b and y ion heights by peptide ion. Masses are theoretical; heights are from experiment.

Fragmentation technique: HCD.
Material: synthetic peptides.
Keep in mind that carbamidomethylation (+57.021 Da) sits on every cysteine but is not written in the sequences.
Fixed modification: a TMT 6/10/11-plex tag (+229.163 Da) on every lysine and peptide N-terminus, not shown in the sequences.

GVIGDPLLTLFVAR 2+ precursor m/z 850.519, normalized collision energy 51
Mz 175.119 Int 43 = y1 / Mz 246.156 Int 9 = y2 / Mz 287.192 Int 82 = b1 / Mz 345.224 Int 5 = y3 / Mz 386.260 Int 49 = b2 / Mz 492.293 Int 4 = y4
Mz 499.344 Int 19 = b3 / Mz 556.366 Int 15 = b4 / Mz 605.377 Int 3 = y5 / Mz 671.393 Int 100 = b5 / Mz 706.425 Int 2 = y6 / Mz 768.445 Int 8 = b6
Mz 819.509 Int 1 = y7 / Mz 881.529 Int 14 = b7 / Mz 994.613 Int 1 = b8 / Mz 1029.646 Int 11 = y9

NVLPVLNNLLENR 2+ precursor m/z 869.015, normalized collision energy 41
Mz 175.119 Int 18 = y1 / Mz 289.162 Int 27 = y2 / Mz 344.213 Int 100 = b1 / Mz 418.204 Int 4 = y3 / Mz 443.282 Int 75 = b2 / Mz 493.275 Int 4 = y8++
Mz 531.289 Int 5 = y4 / Mz 556.366 Int 49 = b3 / Mz 644.373 Int 4 = y5 / Mz 653.418 Int 4 = b4 / Mz 752.487 Int 18 = b5 / Mz 758.416 Int 4 = y6
Mz 865.571 Int 6 = b6 / Mz 872.458 Int 4 = y7 / Mz 979.614 Int 3 = b7 / Mz 985.543 Int 5 = y8 / Mz 1084.611 Int 2 = y9 / Mz 1093.657 Int 3 = b8
Mz 1181.664 Int 29 = y10 / Mz 1294.748 Int 7 = y11 / Mz 1393.816 Int 3 = y12

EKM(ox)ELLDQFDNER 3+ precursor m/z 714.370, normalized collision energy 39
Mz 175.119 Int 72 = y1 / Mz 304.162 Int 8 = y2 / Mz 358.739 Int 12 = b2++ / Mz 359.213 Int 17 = b1 / Mz 418.204 Int 100 = y3 / Mz 432.257 Int 2 = b3++
Mz 496.778 Int 15 = b4++ / Mz 533.231 Int 9 = y4 / Mz 553.320 Int 11 = b5++ / Mz 609.862 Int 18 = b6++ / Mz 667.375 Int 18 = b7++ / Mz 680.300 Int 13 = y5
Mz 731.405 Int 9 = b8++ / Mz 808.358 Int 49 = y6 / Mz 923.385 Int 18 = y7 / Mz 992.549 Int 35 = b4 / Mz 1036.469 Int 11 = y8 / Mz 1149.553 Int 7 = y9
Mz 1278.596 Int 4 = y10

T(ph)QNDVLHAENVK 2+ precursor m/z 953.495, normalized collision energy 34
Mz 376.276 Int 100 = y1 / Mz 411.184 Int 32 = b1 / Mz 475.344 Int 27 = y2 / Mz 589.387 Int 41 = y3 / Mz 716.327 Int 9 = b10++ / Mz 718.430 Int 46 = y4
Mz 768.313 Int 25 = b4 / Mz 789.467 Int 71 = y5 / Mz 867.381 Int 20 = b5 / Mz 926.526 Int 94 = y6 / Mz 980.465 Int 14 = b6 / Mz 1039.610 Int 49 = y7
Mz 1138.678 Int 33 = y8 / Mz 1253.705 Int 13 = y9 / Mz 1367.748 Int 17 = y10 / Mz 1495.807 Int 12 = y11

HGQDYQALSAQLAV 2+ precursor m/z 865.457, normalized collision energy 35
Mz 189.123 Int 2 = y2 / Mz 367.229 Int 6 = b1 / Mz 515.251 Int 100 = b7++ / Mz 552.309 Int 6 = b3 / Mz 571.793 Int 12 = b8++ / Mz 615.309 Int 11 = b9++
Mz 650.828 Int 2 = b10++ / Mz 667.336 Int 20 = b4 / Mz 714.857 Int 2 = b11++ / Mz 771.399 Int 2 = b12++ / Mz 830.399 Int 17 = b5 / Mz 958.458 Int 18 = b6
Mz 1029.495 Int 26 = b7 / Mz 1142.579 Int 13 = b8 / Mz 1229.611 Int 4 = b9 / Mz 1300.648 Int 4 = b10 / Mz 1428.707 Int 2 = b11

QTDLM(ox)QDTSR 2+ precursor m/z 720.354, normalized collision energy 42
Mz 175.119 Int 48 = y1 / Mz 262.151 Int 16 = y2 / Mz 358.229 Int 44 = b1 / Mz 363.199 Int 100 = y3 / Mz 459.276 Int 11 = b2 / Mz 478.226 Int 9 = y4
Mz 574.303 Int 97 = b3 / Mz 606.284 Int 11 = y5 / Mz 687.387 Int 37 = b4 / Mz 834.423 Int 4 = b5

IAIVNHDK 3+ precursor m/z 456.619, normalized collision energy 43
Mz 314.684 Int 10 = y3++ / Mz 343.254 Int 37 = b1 / Mz 376.276 Int 48 = y1 / Mz 414.291 Int 100 = b2 / Mz 491.303 Int 41 = y2 / Mz 527.375 Int 55 = b3
Mz 626.444 Int 14 = b4 / Mz 628.362 Int 7 = y3 / Mz 740.487 Int 6 = b5 / Mz 742.405 Int 2 = y4 / Mz 841.473 Int 1 = y5

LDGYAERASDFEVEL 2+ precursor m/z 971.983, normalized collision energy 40
Mz 132.102 Int 12 = y1 / Mz 261.145 Int 2 = y2 / Mz 343.254 Int 41 = b1 / Mz 458.281 Int 100 = b2 / Mz 515.303 Int 24 = b3 / Mz 517.777 Int 15 = b7++
Mz 553.296 Int 3 = b8++ / Mz 596.812 Int 6 = b9++ / Mz 654.325 Int 94 = b10++ / Mz 678.366 Int 51 = b4 / Mz 727.859 Int 11 = b11++ / Mz 749.403 Int 46 = b5
Mz 792.381 Int 31 = b12++ / Mz 841.915 Int 4 = b13++ / Mz 878.446 Int 30 = b6 / Mz 906.436 Int 7 = b14++ / Mz 1034.547 Int 2 = b7 / Mz 1065.521 Int 8 = y9
Mz 1194.564 Int 2 = y10 / Mz 1265.601 Int 2 = y11 / Mz 1307.643 Int 7 = b10 / Mz 1428.664 Int 3 = y12 / Mz 1485.686 Int 22 = y13 / Mz 1583.754 Int 2 = b12
Mz 1600.713 Int 4 = y14

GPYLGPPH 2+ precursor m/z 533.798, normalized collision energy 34
Mz 156.077 Int 16 = y1 / Mz 253.130 Int 24 = y2 / Mz 287.192 Int 6 = b1 / Mz 350.182 Int 25 = y3 / Mz 384.244 Int 1 = b2 / Mz 407.204 Int 12 = y4
Mz 547.308 Int 30 = b3 / Mz 660.392 Int 17 = b4 / Mz 717.413 Int 100 = b5 / Mz 814.466 Int 4 = b6

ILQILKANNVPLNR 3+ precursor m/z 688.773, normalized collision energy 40
Mz 175.119 Int 89 = y1 / Mz 289.162 Int 10 = y2 / Mz 343.254 Int 100 = b1 / Mz 402.246 Int 4 = y3 / Mz 456.338 Int 43 = b2 / Mz 499.299 Int 65 = y4
Mz 584.397 Int 73 = b3 / Mz 598.367 Int 11 = y5 / Mz 619.934 Int 9 = b7++ / Mz 627.878 Int 8 = y9++ / Mz 676.955 Int 18 = b8++ / Mz 684.420 Int 11 = y10++
Mz 697.481 Int 21 = b4 / Mz 712.410 Int 8 = y6 / Mz 733.977 Int 50 = b9++ / Mz 740.962 Int 8 = y11++ / Mz 783.511 Int 16 = b10++ / Mz 804.991 Int 10 = y12++
Mz 810.565 Int 11 = b5 / Mz 826.453 Int 9 = y7 / Mz 861.533 Int 19 = y13++ / Mz 888.579 Int 1 = b12++ / Mz 897.490 Int 19 = y8 / Mz 945.601 Int 8 = b13++
Mz 1254.748 Int 3 = y9 / Mz 1367.832 Int 2 = y10

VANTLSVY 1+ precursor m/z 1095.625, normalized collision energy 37
Mz 329.239 Int 91 = b1 / Mz 400.276 Int 62 = b2 / Mz 514.319 Int 100 = b3 / Mz 615.366 Int 87 = b4 / Mz 728.450 Int 48 = b5 / Mz 815.482 Int 44 = b6
Mz 914.551 Int 3 = b7